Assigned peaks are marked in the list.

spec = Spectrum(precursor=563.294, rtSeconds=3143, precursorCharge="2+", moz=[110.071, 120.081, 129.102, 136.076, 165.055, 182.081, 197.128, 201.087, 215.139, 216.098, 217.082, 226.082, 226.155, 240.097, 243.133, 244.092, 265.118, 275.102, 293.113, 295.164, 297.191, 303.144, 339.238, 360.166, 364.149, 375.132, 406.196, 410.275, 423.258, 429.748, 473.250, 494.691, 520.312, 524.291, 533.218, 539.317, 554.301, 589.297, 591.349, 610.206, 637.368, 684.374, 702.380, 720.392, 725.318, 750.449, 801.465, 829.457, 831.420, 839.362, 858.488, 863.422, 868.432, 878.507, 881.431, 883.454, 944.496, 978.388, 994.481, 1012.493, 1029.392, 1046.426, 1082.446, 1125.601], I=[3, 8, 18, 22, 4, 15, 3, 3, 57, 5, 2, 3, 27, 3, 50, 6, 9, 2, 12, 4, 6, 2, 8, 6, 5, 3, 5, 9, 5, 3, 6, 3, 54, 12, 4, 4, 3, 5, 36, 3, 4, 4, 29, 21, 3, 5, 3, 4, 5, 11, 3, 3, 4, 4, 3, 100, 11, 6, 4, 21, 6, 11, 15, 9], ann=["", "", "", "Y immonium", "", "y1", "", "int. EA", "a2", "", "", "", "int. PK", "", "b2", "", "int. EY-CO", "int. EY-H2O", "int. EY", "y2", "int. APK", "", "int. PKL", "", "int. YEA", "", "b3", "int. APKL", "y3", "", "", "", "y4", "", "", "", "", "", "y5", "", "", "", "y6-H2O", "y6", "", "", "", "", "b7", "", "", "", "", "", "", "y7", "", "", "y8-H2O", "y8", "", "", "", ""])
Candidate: LEYEAPKLY
Probability correct: 99%
Mods: none | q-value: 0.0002 | From protein: DNA (cytosine-5)-methyltransferase 3B (DNMT3B, Q9UBC3) | Protein's organism: Homo sapiens | Neutral mass: 1124.573 Da | Residues the ladder does not order: none

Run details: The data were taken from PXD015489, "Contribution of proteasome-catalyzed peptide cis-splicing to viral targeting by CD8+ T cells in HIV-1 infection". In terms of species, the sample is from Homo sapiens. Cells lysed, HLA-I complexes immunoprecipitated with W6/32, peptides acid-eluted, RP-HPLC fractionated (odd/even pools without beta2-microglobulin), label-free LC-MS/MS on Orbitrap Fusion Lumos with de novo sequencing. Recorded for this sample: strain: C8166; material: T cell line cells; treatment: uninfected; extract: HLA class I-bound peptides (W6/32 immunoprecipitation). Note that the peptides were measured with no protease digestion. Measurements were performed with Orbitrap Fusion Lumos as the instrument.